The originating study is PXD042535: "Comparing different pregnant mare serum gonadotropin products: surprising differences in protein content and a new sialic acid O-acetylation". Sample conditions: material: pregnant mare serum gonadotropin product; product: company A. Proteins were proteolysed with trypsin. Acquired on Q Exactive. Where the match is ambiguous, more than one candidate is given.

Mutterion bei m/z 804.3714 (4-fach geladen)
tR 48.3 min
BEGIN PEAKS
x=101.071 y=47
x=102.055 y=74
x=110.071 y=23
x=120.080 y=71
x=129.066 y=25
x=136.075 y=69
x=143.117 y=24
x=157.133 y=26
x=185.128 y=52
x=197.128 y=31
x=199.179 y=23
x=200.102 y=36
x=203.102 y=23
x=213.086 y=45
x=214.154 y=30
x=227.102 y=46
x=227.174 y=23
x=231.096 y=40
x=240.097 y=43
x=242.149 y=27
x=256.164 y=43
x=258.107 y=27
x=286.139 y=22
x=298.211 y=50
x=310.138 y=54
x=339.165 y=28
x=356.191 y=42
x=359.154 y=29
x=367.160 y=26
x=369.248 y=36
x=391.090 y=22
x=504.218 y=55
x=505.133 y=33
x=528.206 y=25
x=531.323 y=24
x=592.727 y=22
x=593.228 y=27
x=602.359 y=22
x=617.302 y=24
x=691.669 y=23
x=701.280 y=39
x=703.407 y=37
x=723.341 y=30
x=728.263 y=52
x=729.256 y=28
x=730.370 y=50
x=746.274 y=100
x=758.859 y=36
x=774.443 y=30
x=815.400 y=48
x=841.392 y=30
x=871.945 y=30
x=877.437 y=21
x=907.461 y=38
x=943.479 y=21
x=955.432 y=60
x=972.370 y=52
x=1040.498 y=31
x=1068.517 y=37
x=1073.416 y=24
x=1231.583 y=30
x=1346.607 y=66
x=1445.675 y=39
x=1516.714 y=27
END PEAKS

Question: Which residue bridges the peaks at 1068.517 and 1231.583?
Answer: The spacing comes out at 163.066. That corresponds to tyrosine (Y), residue mass 163.063.

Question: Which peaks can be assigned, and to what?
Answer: y_3+ (367.160); y_4+ (504.218); y_5+ (617.302); y_7+ (841.392); y_8+ (955.432); y_9+ (1068.517); y_10+ (1231.583); y_11+ (1346.607); y_12+ (1445.675); y_12++ (723.341); y_13+ (1516.714); y_13++ (758.859); y_14++ (815.400); y_15++ (871.945); y_16++ (907.461); b_2+ (242.149); b_3+ (356.191); b_6+ (746.274); b_8+ (972.370); b_9+ (1073.416); b_3-NH3+ (339.165); b_6-H2O+ (728.263); a_1+ (101.071); a_2+ (214.154); int AL-CO (157.133); int AL (185.128); int LL-CO (199.179); int QA (200.102); int ET-CO (203.102); int DP (213.086); int PE (227.102); int LL (227.174); int ET (231.096); int EQ-H2O (240.097); int AAL (256.164); int EQ (258.107); int AVD (286.139); int ALL (298.211); int TEQ (359.154); int AALL (369.248); int C(+57.02)DD (391.090); int NC(+57.02)DD (505.133); imm. E (102.055); imm. H (110.071); imm. Y (136.075)

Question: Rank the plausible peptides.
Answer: QLNC(+57.02)DDPETEQAALLAVDYINSHIHQGY, probability 0.99

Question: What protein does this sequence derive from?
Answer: Alpha-2-HS-glycoprotein (AHSG, A0A5F5Q0V8), residues 29 to 56.